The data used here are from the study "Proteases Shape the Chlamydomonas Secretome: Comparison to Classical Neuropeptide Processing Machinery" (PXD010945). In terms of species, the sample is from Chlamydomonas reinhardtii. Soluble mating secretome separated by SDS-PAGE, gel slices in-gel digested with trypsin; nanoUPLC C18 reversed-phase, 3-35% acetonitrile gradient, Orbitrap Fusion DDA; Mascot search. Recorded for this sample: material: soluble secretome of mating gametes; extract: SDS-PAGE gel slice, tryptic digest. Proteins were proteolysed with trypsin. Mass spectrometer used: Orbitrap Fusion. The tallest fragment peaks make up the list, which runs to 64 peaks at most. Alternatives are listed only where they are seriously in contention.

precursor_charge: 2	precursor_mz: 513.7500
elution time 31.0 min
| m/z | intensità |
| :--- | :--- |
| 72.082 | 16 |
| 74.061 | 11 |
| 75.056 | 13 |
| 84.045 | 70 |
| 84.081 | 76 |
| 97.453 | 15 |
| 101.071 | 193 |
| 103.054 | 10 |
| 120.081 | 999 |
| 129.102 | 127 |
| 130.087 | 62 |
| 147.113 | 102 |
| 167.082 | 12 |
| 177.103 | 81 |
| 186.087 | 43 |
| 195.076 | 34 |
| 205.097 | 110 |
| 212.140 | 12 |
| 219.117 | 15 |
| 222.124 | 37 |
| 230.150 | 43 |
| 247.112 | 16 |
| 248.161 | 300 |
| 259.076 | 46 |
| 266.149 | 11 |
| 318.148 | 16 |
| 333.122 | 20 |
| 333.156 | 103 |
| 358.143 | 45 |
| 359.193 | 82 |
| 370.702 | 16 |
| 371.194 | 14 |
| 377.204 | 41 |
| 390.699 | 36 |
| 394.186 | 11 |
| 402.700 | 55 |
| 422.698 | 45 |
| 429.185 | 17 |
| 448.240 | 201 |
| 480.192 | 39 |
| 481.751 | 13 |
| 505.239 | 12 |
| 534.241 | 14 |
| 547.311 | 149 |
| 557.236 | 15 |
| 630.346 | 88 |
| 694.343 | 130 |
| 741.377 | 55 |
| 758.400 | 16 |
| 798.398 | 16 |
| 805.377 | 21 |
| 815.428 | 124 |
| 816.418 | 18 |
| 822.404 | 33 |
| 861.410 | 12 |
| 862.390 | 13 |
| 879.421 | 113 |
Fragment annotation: 147.113 y1 +K; 248.161 y2 +T; 377.204 y3 +E; 448.240 y4 +A; 547.311 y5 +V; 694.343 y6 +M[Oxidation]; 822.404 y7 +Q; 879.421 y8 +G; 205.097 b2 +FG; 333.156 b3 +Q; 480.192 b4 +M[Oxidation]; 129.102 y1-H2O; 130.087 y1-NH3; 230.150 y2-H2O; 359.193 y3-H2O; 630.346 y6-CH4SO; 758.400 y7-CH4SO; 805.377 y7-NH3; 402.700 y7-H2O 2+; 815.428 y8-CH4SO; 861.410 y8-H2O; 177.103 a2; 481.751 precursor-CH4SO 2+; 505.239 precursor-NH3 2+; 186.087 internal-GQ; 219.117 internal-M[Oxidation]V-CO; 247.112 internal-M[Oxidation]V; 318.148 internal-M[Oxidation]VA; 333.122 internal-GQM[Oxidation]; 72.082 immonium V; 74.061 immonium T; 84.045 immonium E-H2O; 84.081 immonium K-NH3; 101.071 immonium Q; 120.081 immonium F
Peptide candidates:
1) FGQM[Oxidation]VAETK, confident, 99%
Calculated monoisotopic mass: 1025.4852 Da
Precursor error: +0.3 ppm
From protein: Peptidase M16C associated domain-containing protein (CHLRE_01g020918v5, A0A2K3E651)
Residues the ladder does not order: none